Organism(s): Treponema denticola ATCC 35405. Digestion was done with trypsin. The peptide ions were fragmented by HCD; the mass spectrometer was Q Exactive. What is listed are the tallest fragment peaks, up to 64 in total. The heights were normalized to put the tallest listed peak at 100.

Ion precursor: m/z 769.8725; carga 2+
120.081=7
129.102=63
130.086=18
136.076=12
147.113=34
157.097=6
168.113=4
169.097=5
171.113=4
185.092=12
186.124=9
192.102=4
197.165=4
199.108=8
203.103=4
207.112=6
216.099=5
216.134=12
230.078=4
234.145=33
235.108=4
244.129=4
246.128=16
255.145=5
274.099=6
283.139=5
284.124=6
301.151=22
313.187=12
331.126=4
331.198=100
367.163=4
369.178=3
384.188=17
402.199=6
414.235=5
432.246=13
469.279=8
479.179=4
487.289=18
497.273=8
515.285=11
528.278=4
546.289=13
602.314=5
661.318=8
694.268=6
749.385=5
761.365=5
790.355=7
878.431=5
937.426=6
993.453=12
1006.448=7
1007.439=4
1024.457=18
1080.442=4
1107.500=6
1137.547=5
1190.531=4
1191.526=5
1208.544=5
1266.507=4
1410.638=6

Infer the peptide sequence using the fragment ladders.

Converting the precursor at m/z 769.8725 (2+) to neutral mass gives 1537.730 Da.

y-ion ladder, read starting at the C-terminus, from H2O plus a proton (19.018):
y1 147.113: +128.095 = K
y2 234.145: +87.032 = S
y3 331.198: +97.053 = P
y4 432.246: +101.048 = T
y5 546.289: +114.043 = N
y6 661.318: +115.029 = D
y7 790.355: +129.037 = E
y8 937.426: +147.071 = F
y9 1024.457: +87.031 = S
y10 1137.547: +113.090 = L/I
y? 1410.638: +273.091 = a gap (residues unknown)
Remainder from the last y ion to MH+: 128.10 = K

b ions read from the N-terminal end; the starting point is a proton (1.007):
b2 186.124: +185.117 = a mass that would fit G + K
b3 301.151: +115.027 = D
b4 402.199: +101.048 = T
b5 515.285: +113.086 = L/I
b6 602.314: +87.029 = S
b7 749.385: +147.071 = F
b8 878.431: +129.046 = E
b9 993.453: +115.022 = D
b10 1107.500: +114.047 = N
b11 1208.544: +101.044 = T
Delta (MH+ - H2O - last b): 312.18 = maybe R + R

Across the two ladders, b 186.124 to the complement of y 1410.638: 57.02 = G

KGDTISFEDNTPSK matches; calculated mass 1537.726 Da. The ladders do not distinguish L from I.

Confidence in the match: near certain, 99%
Ion assignments: 120.081 is F immonium, 129.102 is y1-H2O, 130.086 is y1-NH3, 147.113 is y1, 157.097 is int. PS-CO, 168.113 is b2-H2O, 169.097 is b2-NH3, 171.113 is int. TP-CO, 185.092 is int. PS, 186.124 is b2, 199.108 is int. TP, 207.112 is int. SF-CO, 216.099 is int. NT, 216.134 is y2-H2O, 230.078 is int. DN, 234.145 is y2, 235.108 is int. SF, 283.139 is b3-H2O, 284.124 is b3-NH3, 301.151 is b3, 313.187 is y3-H2O, 331.126 is int. DNT, 331.198 is y3, 384.188 is b4-H2O, 402.199 is b4, 414.235 is y4-H2O, 432.246 is y4, 479.179 is int. SFED, 487.289 is a5, 497.273 is b5-H2O, 515.285 is b5, 528.278 is y5-H2O, 546.289 is y5, 602.314 is b6, 661.318 is y6, 749.385 is b7, 761.365 is precursor-NH3²⁺, 790.355 is y7, 878.431 is b8, 937.426 is y8, 993.453 is b9, 1006.448 is y9-H2O, 1007.439 is y9-NH3, 1024.457 is y9, 1107.500 is b10, 1137.547 is y10, 1190.531 is b11-H2O, 1191.526 is b11-NH3, 1208.544 is b11, 1410.638 is y13